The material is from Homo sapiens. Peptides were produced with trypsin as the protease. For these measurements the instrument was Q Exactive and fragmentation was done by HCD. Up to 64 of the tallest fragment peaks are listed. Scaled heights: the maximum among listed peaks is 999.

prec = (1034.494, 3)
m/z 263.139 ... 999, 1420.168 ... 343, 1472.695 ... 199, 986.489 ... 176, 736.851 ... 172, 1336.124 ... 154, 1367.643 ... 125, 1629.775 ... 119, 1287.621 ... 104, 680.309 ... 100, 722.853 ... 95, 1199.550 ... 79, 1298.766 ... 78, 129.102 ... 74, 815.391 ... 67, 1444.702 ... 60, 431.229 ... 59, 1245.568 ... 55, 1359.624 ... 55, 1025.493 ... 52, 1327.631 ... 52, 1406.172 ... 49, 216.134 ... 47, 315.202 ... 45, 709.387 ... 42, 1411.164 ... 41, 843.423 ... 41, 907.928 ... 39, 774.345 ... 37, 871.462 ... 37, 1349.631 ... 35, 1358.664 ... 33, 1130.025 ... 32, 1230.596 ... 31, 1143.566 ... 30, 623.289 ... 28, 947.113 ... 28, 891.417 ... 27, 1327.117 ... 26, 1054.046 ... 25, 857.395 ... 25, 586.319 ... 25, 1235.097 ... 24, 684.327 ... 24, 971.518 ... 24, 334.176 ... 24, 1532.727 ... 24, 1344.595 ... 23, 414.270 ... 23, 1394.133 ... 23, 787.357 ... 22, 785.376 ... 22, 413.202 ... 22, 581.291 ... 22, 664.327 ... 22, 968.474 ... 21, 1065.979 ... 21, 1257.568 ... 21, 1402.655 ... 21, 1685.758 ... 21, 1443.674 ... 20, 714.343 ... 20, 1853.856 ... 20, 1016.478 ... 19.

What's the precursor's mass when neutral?
3100.460 Da, which is the difference m/z − 1.00728 multiplied by 3.

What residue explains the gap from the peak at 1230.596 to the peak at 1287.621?
The spacing comes out at 57.025. That corresponds to glycine (G), residue mass 57.021.

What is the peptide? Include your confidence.
SKVVGDREN(+0.98)GSDNLPSSAGSGDKPLSDPAPF
Probability: 98%

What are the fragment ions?
* 263.14 = y2
* 334.18 = y3
* 431.23 = y4
* 843.42 = y8
* 971.52 = y9
* 1143.57 = y11
* 1230.60 = y12
* 1287.62 = y13
* 1358.66 = y14
* 1532.73 = y16
* 1629.78 = y17
* 815.39 = y17^2
* 1344.60 = y27^2
* 1394.13 = y28^2
* 1443.67 = y29^2
* 216.13 = b2
* 315.20 = b3
* 414.27 = b4
* 586.32 = b6
* 871.46 = b8
* 986.49 = b9
* 1245.57 = b12
* 623.29 = b12^2
* 680.31 = b13^2
* 1472.70 = b14
* 736.85 = b14^2
* 785.38 = b15^2
* 907.93 = b18^2
* 1065.98 = b22^2
* 1130.03 = b23^2
* 1235.10 = b25^2
* 1336.12 = b27^2
* 1420.17 = b29^2
* 714.34 = y15-H2O^2
* 968.47 = b9-H2O
* 1025.49 = b10-H2O
* 1853.86 = b19-H2O
* 1327.12 = b27-H2O^2
* 1411.16 = b29-H2O^2
* 1444.70 = a14
* 413.20 = internal PLSD
* 581.29 = internal PLSDPA

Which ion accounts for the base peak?
What appears at m/z 263.139 is y2, namely the last 2 residues (PF), charge 1+.

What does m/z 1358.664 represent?
Peak m/z 1358.664 -> y14: the last 14 residues (AGSGDKPLSDPAPF), charge 1+.